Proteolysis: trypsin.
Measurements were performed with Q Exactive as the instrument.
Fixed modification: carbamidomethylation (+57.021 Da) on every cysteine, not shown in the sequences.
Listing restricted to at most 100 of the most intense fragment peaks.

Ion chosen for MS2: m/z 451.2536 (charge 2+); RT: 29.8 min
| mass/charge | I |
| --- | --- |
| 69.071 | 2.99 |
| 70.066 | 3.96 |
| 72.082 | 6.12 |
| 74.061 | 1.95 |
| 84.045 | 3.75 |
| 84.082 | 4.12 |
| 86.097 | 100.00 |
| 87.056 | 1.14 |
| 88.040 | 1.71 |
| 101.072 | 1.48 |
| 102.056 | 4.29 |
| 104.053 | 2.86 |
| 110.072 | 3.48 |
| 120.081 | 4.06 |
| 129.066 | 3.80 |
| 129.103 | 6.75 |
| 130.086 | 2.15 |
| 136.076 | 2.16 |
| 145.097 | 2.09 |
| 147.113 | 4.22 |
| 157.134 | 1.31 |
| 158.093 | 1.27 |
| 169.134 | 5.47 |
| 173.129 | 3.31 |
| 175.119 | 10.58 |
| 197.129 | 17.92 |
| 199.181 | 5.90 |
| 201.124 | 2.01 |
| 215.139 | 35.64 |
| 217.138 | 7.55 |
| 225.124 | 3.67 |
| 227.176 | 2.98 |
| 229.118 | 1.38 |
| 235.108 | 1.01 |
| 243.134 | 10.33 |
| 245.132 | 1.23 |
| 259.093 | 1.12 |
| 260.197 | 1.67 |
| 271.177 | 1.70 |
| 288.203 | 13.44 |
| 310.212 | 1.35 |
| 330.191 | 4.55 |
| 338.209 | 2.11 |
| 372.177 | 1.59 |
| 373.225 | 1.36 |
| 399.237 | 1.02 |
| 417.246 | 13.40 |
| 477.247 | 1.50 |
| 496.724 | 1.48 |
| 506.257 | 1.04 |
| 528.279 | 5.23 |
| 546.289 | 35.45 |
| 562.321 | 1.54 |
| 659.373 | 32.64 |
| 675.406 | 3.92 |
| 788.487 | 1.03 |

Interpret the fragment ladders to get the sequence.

Neutral precursor mass: 900.493 Da, from m/z 451.2536 at charge 2+.

Take water plus a proton (19.018) as the start and read the y series from the C-terminus:
y1 175.119: +156.101 = R
y2 288.203: +113.084 = L/I
y3 417.246: +129.043 = E
y4 546.289: +129.043 = E
y5 659.373: +113.084 = L/I
Whole peptide (MH+) minus the last y ion: 242.13 = a mass that would fit E + L/I, or K + N

Combined: <gap 242.13>LEELR. These steps give only the mass of each gap. L stands for leucine or isoleucine, which have the same mass.

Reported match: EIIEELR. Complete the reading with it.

242.13 = EI (calculated 242.127)
The whole peptide comes to 900.492 Da, against 900.493 measured.

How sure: secure
Peak identities: 84.045 = imm E-H2O, 86.097 = imm L/I, 102.056 = a1+, 158.093 = y1-NH3+, 175.119 = y1+, 199.181 = II-CO internal, 215.139 = a2+, 225.124 = b2-H2O+, 227.176 = II internal, 243.134 = b2+, 259.093 = EE internal, 271.177 = y2-NH3+, 288.203 = y2+, 330.191 = y5++, 338.209 = b3-H2O+, 372.177 = IEE internal, 399.237 = y3-H2O+, 417.246 = y3+, 528.279 = y4-H2O+, 546.289 = y4+, 659.373 = y5+